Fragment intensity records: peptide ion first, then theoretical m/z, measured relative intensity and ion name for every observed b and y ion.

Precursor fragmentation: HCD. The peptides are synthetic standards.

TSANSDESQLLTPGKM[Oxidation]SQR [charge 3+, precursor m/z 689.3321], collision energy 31
* mz[175.119]=10 [y1]
* mz[189.087]=52 [b2]
* mz[260.124]=5 [b3]
* mz[303.178]=1 [y2]
* mz[361.684]=1 [y6^2]
* mz[374.167]=7 [b4]
* mz[390.210]=5 [y3]
* mz[410.211]=38 [y7^2]
* mz[460.735]=18 [y8^2]
* mz[517.277]=6 [y9^2]
* mz[537.245]=6 [y4]
* mz[573.819]=8 [y10^2]
* mz[637.848]=8 [y11^2]
* mz[665.340]=2 [y5]
* mz[681.364]=26 [y12^2]
* mz[722.361]=6 [y6]
* mz[745.885]=24 [y13^2]
* mz[803.399]=33 [y14^2]
* mz[819.414]=100 [y7]
* mz[846.915]=56 [y15^2]
* mz[903.936]=50 [y16^2]
* mz[920.462]=44 [y8]
* mz[939.455]=43 [y17^2]
* mz[982.971]=8 [y18^2]
* mz[1033.546]=23 [y9]
* mz[1146.630]=9 [y10]
* mz[1361.721]=3 [y12]

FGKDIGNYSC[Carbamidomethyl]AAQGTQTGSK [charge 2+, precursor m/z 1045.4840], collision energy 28
* mz[147.113]=6 [y1]
* mz[291.166]=36 [y3]
* mz[333.192]=22 [b3]
* mz[392.214]=48 [y4]
* mz[448.219]=74 [b4]
* mz[520.273]=23 [y5]
* mz[561.303]=100 [b5]
* mz[618.325]=27 [b6]
* mz[621.320]=10 [y6]
* mz[678.342]=88 [y7]
* mz[732.367]=12 [b7]
* mz[806.400]=43 [y8]
* mz[821.878]=9 [y16^2]
* mz[877.437]=56 [y9]
* mz[895.431]=46 [b8]
* mz[943.439]=51 [y18^2]
* mz[948.474]=44 [y10]
* mz[971.950]=33 [y19^2]
* mz[972.431]=27 [b19^2]
* mz[982.463]=18 [b9]
* mz[1108.505]=42 [y11]
* mz[1142.494]=12 [b10]
* mz[1195.537]=88 [y12]
* mz[1213.531]=20 [b11]
* mz[1284.568]=23 [b12]
* mz[1358.600]=43 [y13]
* mz[1412.626]=31 [b13]
* mz[1472.643]=37 [y14]
* mz[1529.665]=67 [y15]
* mz[1642.749]=11 [y16]
* mz[1757.776]=9 [y17]

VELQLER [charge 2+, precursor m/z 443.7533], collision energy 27
* mz[175.119]=7 [y1]
* mz[229.118]=47 [b2]
* mz[273.156]=1 [y4^2]
* mz[304.162]=6 [y2]
* mz[329.698]=8 [y5^2]
* mz[342.202]=3 [b3]
* mz[394.219]=1 [y6^2]
* mz[417.246]=21 [y3]
* mz[470.261]=1 [b4]
* mz[545.304]=30 [y4]
* mz[583.345]=1 [b5]
* mz[658.388]=100 [y5]
* mz[787.431]=32 [y6]

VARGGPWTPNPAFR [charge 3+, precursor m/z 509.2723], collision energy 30
* mz[171.113]=1 [b2]
* mz[175.119]=5 [y1]
* mz[245.642]=7 [y4^2]
* mz[269.658]=2 [b6^2]
* mz[302.664]=1 [y5^2]
* mz[322.187]=2 [y2]
* mz[327.214]=3 [b3]
* mz[351.190]=42 [y6^2]
* mz[362.698]=8 [b7^2]
* mz[393.224]=4 [y3]
* mz[401.714]=3 [y7^2]
* mz[413.222]=10 [b8^2]
* mz[441.257]=6 [b5]
* mz[490.277]=76 [y4]
* mz[538.310]=2 [b6]
* mz[604.320]=18 [y5]
* mz[701.373]=100 [y6]
* mz[713.871]=1 [y13^2]
* mz[724.389]=26 [b7]
* mz[802.421]=5 [y7]
* mz[825.437]=35 [b8]
* mz[1036.532]=2 [b10]

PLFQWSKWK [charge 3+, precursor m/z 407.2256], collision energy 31
* mz[147.113]=29 [y1]
* mz[211.144]=75 [b2]
* mz[274.663]=7 [y4^2]
* mz[333.192]=82 [y2]
* mz[358.213]=30 [b3]
* mz[367.703]=2 [y5^2]
* mz[431.732]=9 [y6^2]
* mz[461.287]=32 [y3]
* mz[486.271]=22 [b4]
* mz[505.266]=33 [y7^2]
* mz[548.319]=86 [y4]
* mz[561.808]=19 [y8^2]
* mz[672.350]=4 [b5]
* mz[734.398]=100 [y5]
* mz[759.382]=1 [b6]
* mz[862.457]=38 [y6]
* mz[1009.525]=15 [y7]